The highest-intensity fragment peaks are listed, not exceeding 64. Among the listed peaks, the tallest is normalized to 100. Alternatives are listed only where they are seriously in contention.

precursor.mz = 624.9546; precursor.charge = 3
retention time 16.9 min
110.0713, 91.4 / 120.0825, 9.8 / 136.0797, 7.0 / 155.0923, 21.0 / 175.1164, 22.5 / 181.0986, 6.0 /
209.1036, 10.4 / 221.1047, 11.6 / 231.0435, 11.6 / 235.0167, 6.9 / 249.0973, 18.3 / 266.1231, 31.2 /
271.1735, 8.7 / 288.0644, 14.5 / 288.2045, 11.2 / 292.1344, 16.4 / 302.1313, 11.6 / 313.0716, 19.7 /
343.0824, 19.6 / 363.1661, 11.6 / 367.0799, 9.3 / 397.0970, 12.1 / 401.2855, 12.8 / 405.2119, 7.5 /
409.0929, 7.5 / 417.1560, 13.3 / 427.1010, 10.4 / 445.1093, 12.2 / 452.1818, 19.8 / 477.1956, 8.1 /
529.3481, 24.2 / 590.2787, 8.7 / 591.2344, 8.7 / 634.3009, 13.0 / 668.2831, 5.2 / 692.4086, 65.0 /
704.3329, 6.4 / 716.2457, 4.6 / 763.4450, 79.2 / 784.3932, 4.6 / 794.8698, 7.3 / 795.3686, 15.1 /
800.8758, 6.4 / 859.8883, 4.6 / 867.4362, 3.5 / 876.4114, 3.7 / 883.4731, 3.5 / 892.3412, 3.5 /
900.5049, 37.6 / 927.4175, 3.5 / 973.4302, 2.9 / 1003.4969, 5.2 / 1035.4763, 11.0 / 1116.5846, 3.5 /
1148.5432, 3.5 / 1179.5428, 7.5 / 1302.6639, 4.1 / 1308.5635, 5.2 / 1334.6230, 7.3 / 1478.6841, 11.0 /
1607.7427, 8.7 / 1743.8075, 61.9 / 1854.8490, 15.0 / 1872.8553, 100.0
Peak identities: {"y1": 175.1164, "y2": 288.2045, "y3": 401.2855, "y4": 529.3481, "y5": 692.4086, "y6": 763.4450, "y7": 900.5049, "y8": 1308.5635, "y11": 1607.7427, "b2": 266.1231, "b4": 452.1818, "b8²⁺": 591.2344, "y2-NH3": 271.1735, "y7-NH3": 883.4731, "y11-H2O²⁺": 795.3686, "y12-NH3²⁺": 859.8883, "b2-NH3": 249.0973, "p": 1872.8553, "internal HA": 209.1036, "internal AYQ": 363.1661, "internal YQI": 405.2119, "immonium H": 110.0713}
Interpretation: HQADIC(+305.07)HAYQILR, 0.45 / HQADIC(+305.07)HAYQLLR, 0.45
Mass alone cannot separate the I and L versions.
Measured neutral mass: 1871.842 Da

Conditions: The study asks how after-ripening, which reduces grain dormancy, changes phosphosignaling in barley embryos during water imbibition. Freshly harvested and after-ripened half-grains were imbibed for 0, 1, 3 and 10 h, and the phosphoproteomes of the dissected embryos were compared. Recorded for this sample: organism: Hordeum vulgare; strain: Golden Promise; material: embryo; extract: phosphopeptide enrichment (HAMMOC, titania). Peptides were generated by digestion with trypsin. Spectra from TripleTOF 5600.